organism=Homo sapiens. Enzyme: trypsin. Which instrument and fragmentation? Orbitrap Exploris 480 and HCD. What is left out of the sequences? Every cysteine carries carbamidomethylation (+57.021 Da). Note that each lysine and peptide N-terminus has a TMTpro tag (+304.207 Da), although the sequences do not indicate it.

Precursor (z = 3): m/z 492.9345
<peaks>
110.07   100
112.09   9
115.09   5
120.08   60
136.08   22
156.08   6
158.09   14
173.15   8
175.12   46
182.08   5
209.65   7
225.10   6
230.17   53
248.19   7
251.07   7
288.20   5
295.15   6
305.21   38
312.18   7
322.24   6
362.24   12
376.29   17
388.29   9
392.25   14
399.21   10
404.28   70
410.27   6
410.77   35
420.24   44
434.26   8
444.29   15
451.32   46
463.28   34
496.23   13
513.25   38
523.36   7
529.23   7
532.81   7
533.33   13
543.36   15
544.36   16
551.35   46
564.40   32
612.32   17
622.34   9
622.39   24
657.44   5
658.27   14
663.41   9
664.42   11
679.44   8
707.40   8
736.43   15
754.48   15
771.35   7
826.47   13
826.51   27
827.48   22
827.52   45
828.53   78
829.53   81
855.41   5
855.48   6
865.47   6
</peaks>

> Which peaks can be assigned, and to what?
110.07 [immonium H]; 112.09 [immonium R-NH3]; 120.08 [immonium F]; 158.09 [y(1)-NH3]; 175.12 [y(1)]; 295.15 [y(2)-NH3]; 305.21 [tag ion]; 312.18 [y(2)]; 376.29 [a(1)]; 399.21 [y(3)]; 404.28 [b(1)]; 496.23 [y(4)-NH3]; 513.25 [y(4)]; 523.36 [a(2)]; 551.35 [b(2)]; 612.32 [y(5)]; 622.39 [b(3)]; 736.43 [b(4)]; 855.41 [y(7)]; 865.47 [b(5)]

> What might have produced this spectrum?
VFANEVNSHR
Certainty: high, 99%

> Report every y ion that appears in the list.
y1, y2, y3, y4, y5 and y7.